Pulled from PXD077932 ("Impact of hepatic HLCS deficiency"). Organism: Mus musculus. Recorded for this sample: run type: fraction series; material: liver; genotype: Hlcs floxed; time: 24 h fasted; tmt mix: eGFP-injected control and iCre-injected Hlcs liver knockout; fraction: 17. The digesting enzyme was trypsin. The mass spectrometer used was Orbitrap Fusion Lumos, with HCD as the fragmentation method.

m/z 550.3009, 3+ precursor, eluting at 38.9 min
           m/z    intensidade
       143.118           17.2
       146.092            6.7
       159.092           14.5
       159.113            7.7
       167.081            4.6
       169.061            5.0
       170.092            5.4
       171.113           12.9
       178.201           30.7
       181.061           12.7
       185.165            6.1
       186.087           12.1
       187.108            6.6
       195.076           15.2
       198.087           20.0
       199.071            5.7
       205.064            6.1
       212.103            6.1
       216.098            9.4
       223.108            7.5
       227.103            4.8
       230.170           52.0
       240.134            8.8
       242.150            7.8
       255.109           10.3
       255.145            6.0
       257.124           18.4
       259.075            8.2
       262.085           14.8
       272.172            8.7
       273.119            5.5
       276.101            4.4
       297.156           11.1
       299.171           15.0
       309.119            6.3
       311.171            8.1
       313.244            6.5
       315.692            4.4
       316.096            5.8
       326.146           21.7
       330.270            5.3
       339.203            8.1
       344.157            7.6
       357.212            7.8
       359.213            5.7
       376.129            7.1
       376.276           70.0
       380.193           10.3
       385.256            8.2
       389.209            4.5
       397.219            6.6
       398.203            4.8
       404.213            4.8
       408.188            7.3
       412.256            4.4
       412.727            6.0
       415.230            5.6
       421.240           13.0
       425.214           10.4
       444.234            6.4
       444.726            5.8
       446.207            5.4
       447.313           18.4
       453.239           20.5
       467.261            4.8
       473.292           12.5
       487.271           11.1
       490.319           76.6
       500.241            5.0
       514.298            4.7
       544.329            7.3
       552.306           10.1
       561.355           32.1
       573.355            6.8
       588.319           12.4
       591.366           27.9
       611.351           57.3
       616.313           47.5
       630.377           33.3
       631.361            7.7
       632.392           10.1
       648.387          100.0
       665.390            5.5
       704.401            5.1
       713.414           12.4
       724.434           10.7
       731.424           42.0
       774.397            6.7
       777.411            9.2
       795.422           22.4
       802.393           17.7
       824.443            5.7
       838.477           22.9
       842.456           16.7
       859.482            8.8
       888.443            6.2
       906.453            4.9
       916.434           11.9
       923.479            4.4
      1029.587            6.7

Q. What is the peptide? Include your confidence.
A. AGQSVIGLQM[Oxidation]GTNK[TMT6plex]
Match confidence: firm, 99%

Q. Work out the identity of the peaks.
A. 648.387 is y4; 490.319 is y2; 376.276 is y1; 230.170 is cleaved tag; 731.424 is y5-CH4SO; 630.377 is y4-H2O; 591.366 is y3; 795.422 is y5; 326.146 is b4-H2O; 453.239 is y6-H2O^2+; 257.124 is b3; 299.171 is int GLQ; 473.292 is y2-NH3; 425.214 is b5-H2O; 255.109 is int GQS-H2O; 777.411 is y5-H2O; 859.482 is y6-CH4SO; 357.212 is int SVIG; 631.361 is y4-NH3; 344.157 is b4; 573.355 is y3-H2O; 1029.587 is y8-CH4SO; 273.119 is int GQS; 446.207 is int GLQM[Oxidation]; 906.453 is y6-NH3; 389.209 is y5-H2O^2+; 315.692 is y4-H2O^2+; 923.479 is y6; 412.256 is int IGLQ

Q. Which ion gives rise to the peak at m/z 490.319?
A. You are looking at y2 at m/z 490.319, which corresponds to the last 2 residues (NK), charge 1+.

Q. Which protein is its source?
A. Calponin-3 (Cnn3, Q9DAW9), residues 159 to 172.